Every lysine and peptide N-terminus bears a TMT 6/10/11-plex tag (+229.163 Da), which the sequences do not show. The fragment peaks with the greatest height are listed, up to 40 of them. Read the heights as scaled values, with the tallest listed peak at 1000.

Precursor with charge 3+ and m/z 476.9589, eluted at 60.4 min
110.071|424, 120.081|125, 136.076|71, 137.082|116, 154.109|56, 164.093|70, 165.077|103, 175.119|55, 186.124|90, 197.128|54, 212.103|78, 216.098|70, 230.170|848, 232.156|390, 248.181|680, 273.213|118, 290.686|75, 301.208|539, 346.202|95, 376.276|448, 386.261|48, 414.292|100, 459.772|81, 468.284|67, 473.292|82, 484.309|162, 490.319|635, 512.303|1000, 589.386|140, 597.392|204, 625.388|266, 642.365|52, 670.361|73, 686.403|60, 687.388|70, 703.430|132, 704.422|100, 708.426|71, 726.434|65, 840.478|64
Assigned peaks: 376.276 [y1 +K], 490.319 [y2 +N], 589.386 [y3 +V], 703.430 [y4 +N], 301.208 [b1 +A], 512.303 [b3 +PN], 625.388 [b4 +L], 726.434 [b5 +T], 840.478 [b6 +N], 473.292 [y2-NH3], 686.403 [y4-NH3], 708.426 [b5-H2O], 273.213 [a1], 484.309 [a3], 597.392 [a4], 212.103 [internal-PN], 216.098 [internal-TN], 230.170 [intact tag]
Candidates: {"APNLTNVNK": "very high"}
Modifications: only the fixed ones; Chemical formula: C57[13C]8H111N15[15N]2O18; Calculated monoisotopic mass: 1427.8502 Da; Precursor mass error: +3.3 ppm; Bonds covered: 7 of 8; Order not fixed by the main ion series: P2-N3

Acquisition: Taxon: Homo sapiens. Recorded for this sample: strain: HUDEP2; material: cells; mixed conditions: wild type and HBB knockout. Digestion: trypsin. Instrument = LTQ Orbitrap; fragmentation = HCD.